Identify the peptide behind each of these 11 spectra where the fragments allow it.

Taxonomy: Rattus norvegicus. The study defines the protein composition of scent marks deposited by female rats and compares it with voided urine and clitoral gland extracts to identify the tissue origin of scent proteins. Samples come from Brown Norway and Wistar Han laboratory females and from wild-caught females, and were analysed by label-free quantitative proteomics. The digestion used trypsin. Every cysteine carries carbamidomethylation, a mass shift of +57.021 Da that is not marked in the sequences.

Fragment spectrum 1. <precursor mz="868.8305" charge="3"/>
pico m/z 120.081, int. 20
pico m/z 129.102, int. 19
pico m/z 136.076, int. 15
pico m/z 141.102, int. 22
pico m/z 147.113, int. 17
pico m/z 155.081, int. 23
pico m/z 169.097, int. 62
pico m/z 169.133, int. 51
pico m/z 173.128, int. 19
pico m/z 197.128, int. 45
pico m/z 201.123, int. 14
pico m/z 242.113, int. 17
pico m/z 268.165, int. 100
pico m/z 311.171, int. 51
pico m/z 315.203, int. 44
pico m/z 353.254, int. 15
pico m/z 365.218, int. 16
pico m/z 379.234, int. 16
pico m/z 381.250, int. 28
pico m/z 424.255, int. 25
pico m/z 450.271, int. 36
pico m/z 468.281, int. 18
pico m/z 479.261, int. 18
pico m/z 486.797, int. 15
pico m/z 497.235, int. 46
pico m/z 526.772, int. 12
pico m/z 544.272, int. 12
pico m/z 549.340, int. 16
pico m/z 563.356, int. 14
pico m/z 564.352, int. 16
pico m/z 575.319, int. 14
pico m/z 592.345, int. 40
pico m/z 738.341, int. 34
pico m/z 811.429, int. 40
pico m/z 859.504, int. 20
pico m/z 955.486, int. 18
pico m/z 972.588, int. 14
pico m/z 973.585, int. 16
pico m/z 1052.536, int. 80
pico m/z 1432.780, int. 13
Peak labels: 129.10 (y1-H2O), 147.11 (y1), 173.13 (a2), 201.12 (b2), 242.11 (int PGS), 268.17 (int PVA), 311.17 (int PVN), 315.20 (y3), 365.22 (int PAPV), 379.23 (b4-H2O), 381.25 (int LPVA), 424.26 (int PVNL), 450.27 (b5-H2O), 468.28 (b5), 479.26 (int PAPVN), 497.24 (int PGLND), 526.77 (y11^2), 544.27 (y5), 549.34 (int PVALPA), 563.36 (b6-H2O), 592.35 (int PAPVNL), 811.43 (y8), 955.49 (y10), 1052.54 (y11), 1432.78 (y15)
Peptide candidates:
1. SLPVALPAPVNLPAVLPGSPGLNDPAK [0.90]
Intensity explained: 65%

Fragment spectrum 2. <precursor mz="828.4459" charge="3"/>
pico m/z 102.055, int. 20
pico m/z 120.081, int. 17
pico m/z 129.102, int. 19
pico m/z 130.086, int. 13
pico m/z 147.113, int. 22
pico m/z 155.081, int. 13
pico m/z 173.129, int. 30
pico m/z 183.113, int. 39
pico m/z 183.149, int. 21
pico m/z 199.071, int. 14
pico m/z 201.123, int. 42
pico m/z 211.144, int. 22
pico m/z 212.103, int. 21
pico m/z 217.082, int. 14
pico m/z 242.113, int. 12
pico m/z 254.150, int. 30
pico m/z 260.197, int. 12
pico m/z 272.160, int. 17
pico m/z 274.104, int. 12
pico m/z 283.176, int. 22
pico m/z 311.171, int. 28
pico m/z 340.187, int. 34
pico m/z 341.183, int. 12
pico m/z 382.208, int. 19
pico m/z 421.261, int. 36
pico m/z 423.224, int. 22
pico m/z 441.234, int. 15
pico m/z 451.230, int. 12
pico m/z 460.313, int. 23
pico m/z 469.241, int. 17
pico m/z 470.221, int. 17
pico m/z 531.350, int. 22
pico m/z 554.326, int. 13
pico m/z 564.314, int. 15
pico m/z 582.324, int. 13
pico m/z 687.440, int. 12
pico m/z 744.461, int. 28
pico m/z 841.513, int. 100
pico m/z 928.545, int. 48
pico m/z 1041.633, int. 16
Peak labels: 102.06 (Imm-E), 129.10 (y1-H2O), 130.09 (y1-NH3), 147.11 (y1), 155.08 (int PG), 173.13 (a2), 183.11 (b2-H2O), 183.15 (int PL-CO), 199.07 (int SE-H2O), 201.12 (b2), 211.14 (int PL), 212.10 (int PGG), 217.08 (int SE), 242.11 (int SPG), 254.15 (b3-H2O), 260.20 (y2), 272.16 (b3), 274.10 (int GSE), 311.17 (int PGGV), 340.19 (int EPL), 341.18 (b4-H2O), 382.21 (int PGGVA), 421.26 (y9^2), 441.23 (int PLET), 460.31 (y4), 469.24 (int PGGVAS), 470.22 (b5-H2O), 531.35 (y5), 687.44 (y7), 744.46 (y8), 841.51 (y9), 928.55 (y10), 1041.63 (y11)
Peptide candidates:
1. VTASEPLETLGSEGALSPGGVASLLK [0.90]
Intensity explained: 88%

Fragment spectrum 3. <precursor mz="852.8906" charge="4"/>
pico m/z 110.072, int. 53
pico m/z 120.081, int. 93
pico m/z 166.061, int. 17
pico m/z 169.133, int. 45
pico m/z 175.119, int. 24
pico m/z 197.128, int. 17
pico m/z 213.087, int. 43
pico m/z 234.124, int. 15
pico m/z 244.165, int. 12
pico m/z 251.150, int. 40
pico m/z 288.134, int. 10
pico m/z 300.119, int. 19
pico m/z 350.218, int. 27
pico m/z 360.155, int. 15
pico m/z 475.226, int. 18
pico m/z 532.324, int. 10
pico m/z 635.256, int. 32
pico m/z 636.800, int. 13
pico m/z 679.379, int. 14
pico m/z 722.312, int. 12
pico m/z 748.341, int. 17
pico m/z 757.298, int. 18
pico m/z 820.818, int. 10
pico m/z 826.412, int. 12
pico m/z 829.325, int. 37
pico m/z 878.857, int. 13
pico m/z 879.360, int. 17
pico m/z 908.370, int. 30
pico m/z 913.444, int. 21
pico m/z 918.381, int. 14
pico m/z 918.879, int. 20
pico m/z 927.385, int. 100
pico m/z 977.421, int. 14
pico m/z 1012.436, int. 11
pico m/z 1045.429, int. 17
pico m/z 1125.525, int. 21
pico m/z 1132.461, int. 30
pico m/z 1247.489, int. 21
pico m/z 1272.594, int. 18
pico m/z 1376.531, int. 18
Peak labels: 110.07 (Imm-H), 120.08 (Imm-F), 169.13 (int VP-CO), 175.12 (y1), 197.13 (int VP), 213.09 (int PD), 251.15 (b2), 300.12 (int SPD), 350.22 (b3), 360.16 (int PDF), 475.23 (y4), 532.32 (b5-H2O), 635.26 (y5), 636.80 (b11^2), 679.38 (b6), 748.34 (y6), 757.30 (y12^2), 820.82 (y14-NH3^2), 826.41 (b7), 829.33 (y14^2), 878.86 (y15^2), 879.36 (y15^2+i), 908.37 (y7), 913.44 (b8), 918.38 (y16-H2O^2), 918.88 (y16-NH3^2), 927.39 (y16^2), 1012.44 (y18^2), 1045.43 (y8), 1125.53 (b10), 1132.46 (y9), 1247.49 (y10), 1272.59 (b11), 1376.53 (y11)
Peptide candidates:
1. IHVSLEM[Oxidation]SPDFLAVPVGSHEDSHCICGNER [0.99]
Intensity explained: 92%

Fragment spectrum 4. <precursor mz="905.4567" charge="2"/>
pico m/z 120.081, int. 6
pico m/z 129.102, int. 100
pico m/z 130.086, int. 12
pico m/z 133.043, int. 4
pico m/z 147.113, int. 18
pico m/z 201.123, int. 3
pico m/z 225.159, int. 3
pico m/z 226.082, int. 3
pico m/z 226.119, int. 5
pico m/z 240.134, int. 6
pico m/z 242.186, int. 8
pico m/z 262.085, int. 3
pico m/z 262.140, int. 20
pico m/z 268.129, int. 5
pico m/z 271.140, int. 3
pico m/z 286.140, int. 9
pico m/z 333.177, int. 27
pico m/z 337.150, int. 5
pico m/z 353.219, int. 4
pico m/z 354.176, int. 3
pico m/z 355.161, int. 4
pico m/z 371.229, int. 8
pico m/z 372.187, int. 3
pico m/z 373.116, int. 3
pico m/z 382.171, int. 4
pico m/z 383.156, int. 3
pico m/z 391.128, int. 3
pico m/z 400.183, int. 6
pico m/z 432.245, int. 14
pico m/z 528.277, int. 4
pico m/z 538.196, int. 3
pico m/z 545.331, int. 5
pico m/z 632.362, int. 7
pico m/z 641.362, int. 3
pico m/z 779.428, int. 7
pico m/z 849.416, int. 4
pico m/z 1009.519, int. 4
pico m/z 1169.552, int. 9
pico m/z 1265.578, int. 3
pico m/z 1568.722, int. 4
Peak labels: 120.08 (Imm-F), 129.10 (y1-H2O), 130.09 (y1-NH3), 133.04 (Imm-C(cam)), 147.11 (y1), 201.12 (int SL), 225.16 (b2-NH3), 242.19 (b2), 262.09 (int CT), 262.14 (y2), 271.14 (int NGV), 286.14 (int VAD), 333.18 (y3), 353.22 (b3-H2O), 354.18 (int KEN-H2O), 371.23 (b3), 372.19 (int KEN), 373.12 (int CTE-H2O), 391.13 (int CTE), 400.18 (int ENGV), 432.25 (y4), 538.20 (int CTEF), 545.33 (y5), 632.36 (y6), 641.36 (b6), 779.43 (y7), 1009.52 (y9), 1169.55 (y10), 1265.58 (b11), 1568.72 (y14)
Peptide candidates:
1. IKENGVCTEFSLVADK [0.99]
Intensity explained: 88%

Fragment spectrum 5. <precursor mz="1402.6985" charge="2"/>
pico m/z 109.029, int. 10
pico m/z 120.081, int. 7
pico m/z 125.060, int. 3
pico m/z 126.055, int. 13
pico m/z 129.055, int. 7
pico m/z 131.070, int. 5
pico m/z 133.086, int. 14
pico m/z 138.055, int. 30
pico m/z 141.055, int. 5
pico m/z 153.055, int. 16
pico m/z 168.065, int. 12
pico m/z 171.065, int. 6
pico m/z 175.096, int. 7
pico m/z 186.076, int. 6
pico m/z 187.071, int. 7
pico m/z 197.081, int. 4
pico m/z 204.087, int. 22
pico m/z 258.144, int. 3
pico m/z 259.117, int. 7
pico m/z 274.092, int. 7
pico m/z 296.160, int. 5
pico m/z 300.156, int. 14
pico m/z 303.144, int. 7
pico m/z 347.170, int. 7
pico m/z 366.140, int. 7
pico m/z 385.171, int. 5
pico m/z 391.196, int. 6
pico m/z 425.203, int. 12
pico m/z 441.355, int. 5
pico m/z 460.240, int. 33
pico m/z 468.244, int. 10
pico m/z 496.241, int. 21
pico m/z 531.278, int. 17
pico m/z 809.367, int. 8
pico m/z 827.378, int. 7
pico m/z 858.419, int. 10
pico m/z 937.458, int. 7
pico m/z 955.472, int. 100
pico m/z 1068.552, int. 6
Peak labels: 120.08 (Imm-F), 187.07 (b2), 258.14 (y2-H2O), 296.16 (int PPT), 300.16 (b3), 385.17 (int EAPS), 425.20 (int PPTE), 460.24 (y4), 496.24 (int PPTEA), 531.28 (y5), 858.42 (y8), 937.46 (y9-H2O), 955.47 (y9), 1068.55 (y10)
Peptide candidates:
1. GELLSSLDSFLDCSLVLPPTEAPSEK [0.90]
Intensity explained: 52%

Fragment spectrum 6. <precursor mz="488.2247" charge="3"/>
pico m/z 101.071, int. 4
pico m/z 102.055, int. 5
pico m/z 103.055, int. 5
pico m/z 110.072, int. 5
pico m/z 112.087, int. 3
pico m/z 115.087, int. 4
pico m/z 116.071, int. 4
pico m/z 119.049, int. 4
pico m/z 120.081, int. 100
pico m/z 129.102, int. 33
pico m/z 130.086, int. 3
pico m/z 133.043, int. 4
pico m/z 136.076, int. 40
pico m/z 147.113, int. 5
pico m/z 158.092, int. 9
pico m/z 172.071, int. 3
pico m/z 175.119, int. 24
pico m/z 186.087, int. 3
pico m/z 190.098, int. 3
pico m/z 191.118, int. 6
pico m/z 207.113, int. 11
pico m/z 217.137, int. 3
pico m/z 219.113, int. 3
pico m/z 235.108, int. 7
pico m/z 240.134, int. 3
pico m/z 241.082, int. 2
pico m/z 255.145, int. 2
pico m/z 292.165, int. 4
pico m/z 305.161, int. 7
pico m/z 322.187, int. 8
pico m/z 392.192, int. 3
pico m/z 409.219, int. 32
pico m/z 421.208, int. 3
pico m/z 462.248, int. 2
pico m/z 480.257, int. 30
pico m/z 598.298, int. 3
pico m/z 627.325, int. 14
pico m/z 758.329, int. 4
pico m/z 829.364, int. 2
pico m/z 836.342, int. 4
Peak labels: 102.06 (Imm-E), 112.09 (Imm-R-NH3), 120.08 (Imm-F), 136.08 (Imm-Y), 158.09 (y1-NH3), 172.07 (int NG), 175.12 (y1), 191.12 (int FA-CO), 207.11 (int SF-CO), 219.11 (int FA), 235.11 (int SF), 292.17 (b2), 305.16 (y2-NH3), 322.19 (y2), 392.19 (y3-NH3), 409.22 (y3), 421.21 (b3), 462.25 (y4-H2O), 480.26 (y4), 627.33 (y5), 836.34 (b7)
Peptide candidates:
1. YKEENGDFASFR [0.98]
Intensity explained: 77%

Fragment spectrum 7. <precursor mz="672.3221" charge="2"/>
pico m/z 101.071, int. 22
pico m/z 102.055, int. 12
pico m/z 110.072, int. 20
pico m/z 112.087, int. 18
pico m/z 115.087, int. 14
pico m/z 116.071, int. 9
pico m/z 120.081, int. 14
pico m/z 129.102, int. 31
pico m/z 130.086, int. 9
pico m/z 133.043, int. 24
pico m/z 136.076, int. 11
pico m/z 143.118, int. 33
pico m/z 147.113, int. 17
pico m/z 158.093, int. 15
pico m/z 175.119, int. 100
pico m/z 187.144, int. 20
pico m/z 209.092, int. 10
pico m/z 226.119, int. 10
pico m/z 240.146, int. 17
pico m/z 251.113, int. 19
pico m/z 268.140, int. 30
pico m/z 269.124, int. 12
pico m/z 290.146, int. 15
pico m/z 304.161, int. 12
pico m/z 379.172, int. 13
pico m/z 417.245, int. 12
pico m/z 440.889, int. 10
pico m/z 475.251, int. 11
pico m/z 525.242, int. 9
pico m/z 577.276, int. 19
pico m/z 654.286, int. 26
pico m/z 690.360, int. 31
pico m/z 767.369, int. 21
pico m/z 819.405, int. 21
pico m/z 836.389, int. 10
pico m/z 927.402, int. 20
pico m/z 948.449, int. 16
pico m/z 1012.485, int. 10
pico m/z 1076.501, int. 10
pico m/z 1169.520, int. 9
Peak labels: 101.07 (Imm-Q), 102.06 (Imm-E), 112.09 (Imm-R-NH3), 133.04 (Imm-C(cam)), 158.09 (y1-NH3), 175.12 (y1), 240.15 (a2), 251.11 (b2-NH3), 268.14 (b2), 304.16 (y2), 379.17 (b3-NH3), 417.25 (y3), 525.24 (b4), 577.28 (y4), 654.29 (b5), 690.36 (y5), 767.37 (b6), 819.41 (y6), 927.40 (b7), 948.45 (y7), 1076.50 (y8), 1169.52 (b9)
Peptide candidates:
1. [Gln->pyro-Glu]-QRQEELCLER [0.99]
Intensity explained: 64%

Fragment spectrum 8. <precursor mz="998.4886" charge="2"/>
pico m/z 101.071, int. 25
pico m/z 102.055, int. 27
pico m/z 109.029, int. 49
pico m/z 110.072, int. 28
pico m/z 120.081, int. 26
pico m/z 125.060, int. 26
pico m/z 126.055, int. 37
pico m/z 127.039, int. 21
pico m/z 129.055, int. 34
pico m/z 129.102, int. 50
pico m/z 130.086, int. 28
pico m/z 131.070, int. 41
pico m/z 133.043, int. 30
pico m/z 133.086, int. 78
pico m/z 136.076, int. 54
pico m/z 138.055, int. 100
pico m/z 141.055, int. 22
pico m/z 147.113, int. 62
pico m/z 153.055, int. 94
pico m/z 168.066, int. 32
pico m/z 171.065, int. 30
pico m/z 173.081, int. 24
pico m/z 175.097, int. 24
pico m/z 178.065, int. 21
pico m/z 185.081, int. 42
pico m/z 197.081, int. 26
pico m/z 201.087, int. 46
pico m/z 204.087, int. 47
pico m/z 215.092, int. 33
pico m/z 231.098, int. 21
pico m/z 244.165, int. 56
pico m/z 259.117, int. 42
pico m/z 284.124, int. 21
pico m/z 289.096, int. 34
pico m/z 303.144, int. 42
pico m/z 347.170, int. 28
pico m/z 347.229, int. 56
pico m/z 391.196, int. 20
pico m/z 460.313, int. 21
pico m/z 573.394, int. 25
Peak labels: 101.07 (Imm-Q), 102.06 (Imm-E), 129.10 (y1-H2O), 130.09 (y1-NH3), 133.04 (Imm-C(cam)), 136.08 (Imm-Y), 147.11 (y1), 201.09 (b2), 284.12 (b3-H2O), 347.23 (y3), 460.31 (y4), 573.39 (y5)
Peptide candidates:
1. AETECQNQEYGLLLSIK [0.90]
Intensity explained: 29%

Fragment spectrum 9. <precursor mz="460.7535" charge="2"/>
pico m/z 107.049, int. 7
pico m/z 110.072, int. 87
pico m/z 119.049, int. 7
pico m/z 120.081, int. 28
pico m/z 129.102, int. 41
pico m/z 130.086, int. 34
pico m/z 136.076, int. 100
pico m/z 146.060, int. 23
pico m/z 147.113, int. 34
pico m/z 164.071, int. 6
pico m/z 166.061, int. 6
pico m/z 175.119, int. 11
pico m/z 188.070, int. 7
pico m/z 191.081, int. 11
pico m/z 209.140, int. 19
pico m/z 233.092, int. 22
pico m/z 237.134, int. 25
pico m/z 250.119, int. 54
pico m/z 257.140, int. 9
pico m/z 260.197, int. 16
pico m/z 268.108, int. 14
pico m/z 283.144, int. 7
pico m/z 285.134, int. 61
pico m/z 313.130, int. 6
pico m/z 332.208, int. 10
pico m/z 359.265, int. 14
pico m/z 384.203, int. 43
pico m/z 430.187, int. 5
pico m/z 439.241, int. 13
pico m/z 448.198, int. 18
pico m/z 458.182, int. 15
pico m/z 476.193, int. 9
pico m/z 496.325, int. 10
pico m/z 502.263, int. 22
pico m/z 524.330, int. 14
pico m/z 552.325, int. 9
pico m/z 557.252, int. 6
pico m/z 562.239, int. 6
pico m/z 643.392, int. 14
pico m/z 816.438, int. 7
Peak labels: 110.07 (Imm-H), 120.08 (Imm-F), 129.10 (y1-H2O), 130.09 (y1-NH3), 136.08 (Imm-Y), 147.11 (y1), 209.14 (int HV-CO), 237.13 (int HV), 250.12 (a2), 257.14 (int FH-CO), 260.20 (y2), 285.13 (int FH), 359.27 (y3), 384.20 (int FHV), 448.20 (int YFH), 496.33 (y4), 562.24 (b4), 643.39 (y5)
Peptide candidates:
1. NYFHVLK [0.99]
Intensity explained: 72%

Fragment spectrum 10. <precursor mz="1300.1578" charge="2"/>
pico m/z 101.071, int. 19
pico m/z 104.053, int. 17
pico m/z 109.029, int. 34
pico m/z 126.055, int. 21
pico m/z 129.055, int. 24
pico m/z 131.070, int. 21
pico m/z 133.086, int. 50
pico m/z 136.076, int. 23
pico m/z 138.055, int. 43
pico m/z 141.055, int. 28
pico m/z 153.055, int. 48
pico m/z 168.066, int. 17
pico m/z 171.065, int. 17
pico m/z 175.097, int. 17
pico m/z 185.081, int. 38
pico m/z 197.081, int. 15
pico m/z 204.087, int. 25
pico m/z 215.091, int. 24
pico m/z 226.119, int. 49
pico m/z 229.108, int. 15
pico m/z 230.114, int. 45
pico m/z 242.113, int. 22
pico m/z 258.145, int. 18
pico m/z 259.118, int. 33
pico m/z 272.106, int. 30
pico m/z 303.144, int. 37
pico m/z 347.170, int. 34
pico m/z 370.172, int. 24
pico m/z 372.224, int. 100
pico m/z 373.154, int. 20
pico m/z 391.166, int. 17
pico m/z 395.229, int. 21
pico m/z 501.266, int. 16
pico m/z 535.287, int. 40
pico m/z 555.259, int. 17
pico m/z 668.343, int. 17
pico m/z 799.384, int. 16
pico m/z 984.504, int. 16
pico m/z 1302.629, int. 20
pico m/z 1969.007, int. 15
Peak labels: 101.07 (Imm-Q), 104.05 (Imm-M), 136.08 (Imm-Y), 258.15 (y2-NH3), 272.11 (b3-H2O), 372.22 (y3), 373.15 (b4-H2O), 391.17 (b4), 395.23 (int LPPS), 535.29 (y4), 555.26 (int PPSLC), 668.34 (int PPSLCL), 984.50 (y17^2)
Peptide candidates:
1. MSATQLPPSLCLMGSYLTIYPQK [0.60]

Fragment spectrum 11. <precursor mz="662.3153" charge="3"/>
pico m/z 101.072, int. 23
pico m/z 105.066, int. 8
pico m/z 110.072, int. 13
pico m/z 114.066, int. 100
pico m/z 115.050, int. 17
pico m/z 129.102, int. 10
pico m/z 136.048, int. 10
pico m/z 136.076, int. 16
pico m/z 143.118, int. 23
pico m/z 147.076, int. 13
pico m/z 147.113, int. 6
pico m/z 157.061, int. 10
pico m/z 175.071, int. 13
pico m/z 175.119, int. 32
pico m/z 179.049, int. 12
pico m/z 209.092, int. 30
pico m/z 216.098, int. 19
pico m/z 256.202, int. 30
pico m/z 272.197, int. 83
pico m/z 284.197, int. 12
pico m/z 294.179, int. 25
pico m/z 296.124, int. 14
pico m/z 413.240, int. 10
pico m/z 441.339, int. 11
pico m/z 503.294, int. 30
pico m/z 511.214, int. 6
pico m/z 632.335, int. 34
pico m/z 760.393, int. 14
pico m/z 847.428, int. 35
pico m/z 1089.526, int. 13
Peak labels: 101.07 (Imm-Q), 175.12 (y1), 209.09 (b2), 296.12 (b3), 503.29 (y4), 511.21 (b5), 632.34 (y5), 760.39 (y6), 847.43 (y7), 1089.53 (y10)
Peptide candidates:
1. [Gln->pyro-Glu]-QPSSQQGTVGGQSQESQLR [0.99]
Intensity explained: 34%